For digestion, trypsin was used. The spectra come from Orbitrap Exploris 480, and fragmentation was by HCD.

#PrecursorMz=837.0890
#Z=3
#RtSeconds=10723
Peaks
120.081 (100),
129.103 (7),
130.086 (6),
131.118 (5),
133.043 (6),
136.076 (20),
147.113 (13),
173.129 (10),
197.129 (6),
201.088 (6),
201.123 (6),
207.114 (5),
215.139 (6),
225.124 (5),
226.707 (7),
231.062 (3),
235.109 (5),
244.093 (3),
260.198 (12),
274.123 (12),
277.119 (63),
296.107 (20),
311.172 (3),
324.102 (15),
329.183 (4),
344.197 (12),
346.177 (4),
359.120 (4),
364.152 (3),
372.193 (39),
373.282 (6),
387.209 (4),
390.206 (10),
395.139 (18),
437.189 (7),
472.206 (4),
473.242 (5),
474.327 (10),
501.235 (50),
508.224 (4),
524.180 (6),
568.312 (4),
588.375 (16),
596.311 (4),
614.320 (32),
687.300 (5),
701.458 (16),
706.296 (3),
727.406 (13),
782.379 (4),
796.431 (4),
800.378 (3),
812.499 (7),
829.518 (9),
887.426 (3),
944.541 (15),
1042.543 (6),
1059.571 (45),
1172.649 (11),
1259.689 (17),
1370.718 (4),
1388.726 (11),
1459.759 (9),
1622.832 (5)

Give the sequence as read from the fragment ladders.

With m/z 837.0890 and charge 3+, the precursor has a neutral mass of 2508.245 Da.

Reading the y ions from the C-terminus, with water plus a proton (19.018) as the start:
y1 147.113: +128.095 = K
y2 260.198: +113.085 = L/I
y3 373.282: +113.084 = L/I
y4 474.327: +101.045 = T
y5 588.375: +114.048 = N
y6 701.458: +113.083 = L/I
y7 829.518: +128.060 = Q
y8 944.541: +115.023 = D
y9 1059.571: +115.030 = D
y10 1172.649: +113.078 = L/I
y11 1259.689: +87.040 = S
y12 1388.726: +129.037 = E
y13 1459.759: +71.033 = A
y14 1622.832: +163.073 = Y
From the last y ion up to MH+: 886.42 = a gap of unknown composition

b series, read from the N-terminus, starting from a proton (1.007):
b ion 225.124: +224.117 = a gap of unknown composition
b ion 372.193: +147.069 = F
b ion 501.235: +129.042 = E
b ion 614.320: +113.085 = L/I
b ion 727.406: +113.086 = L/I
b ion 887.426: +160.020 = C(+57.02)

Reading, N- to C-terminus: [224.117 Da]FELLC(+57.02)YAESLDDQLNTLLK (unresolved stretches are given as masses). Each L may be isoleucine.

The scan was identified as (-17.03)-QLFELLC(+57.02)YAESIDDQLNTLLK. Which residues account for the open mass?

(-17.03)-QL weighs 224.116, for the gap of 224.117.
The whole peptide comes to 2508.246 Da, against 2508.245 measured.

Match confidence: very strong
Marked peaks:
120.08: Imm-F
129.10: y1-18
130.09: y1-17
133.04: Imm-C(cam)
136.08: Imm-Y
147.11: y1
173.13: int SI-28
197.13: a2
201.09: int AE
201.12: int SI
207.11: b2-18
215.14: int TL
225.12: b2
231.06: int DD
235.11: int YA
244.09: int DQ
260.20: y2
274.12: int LC(+57.02)
277.12: int FE
296.11: int C(+57.02)Y-28
311.17: int LNT-18
324.10: int C(+57.02)Y
329.18: int LNT
344.20: a3
359.12: int DDQ
364.15: int YAE
372.19: b3
373.28: y3
387.21: int LLC(+57.02)
390.21: int LFE
395.14: int C(+57.02)YA
437.19: int LC(+57.02)Y
472.21: int IDDQ
473.24: a4
474.33: y4
501.24: b4
508.22: int LC(+57.02)YA
524.18: int C(+57.02)YAE
588.38: y5
596.31: b5-18
614.32: b5
701.46: y6
727.41: b6
829.52: y7
887.43: b7
944.54: y8
1042.54: y9-17
1059.57: y9
1172.65: y10
1259.69: y11
1370.72: y12-18
1388.73: y12
1459.76: y13
1622.83: y14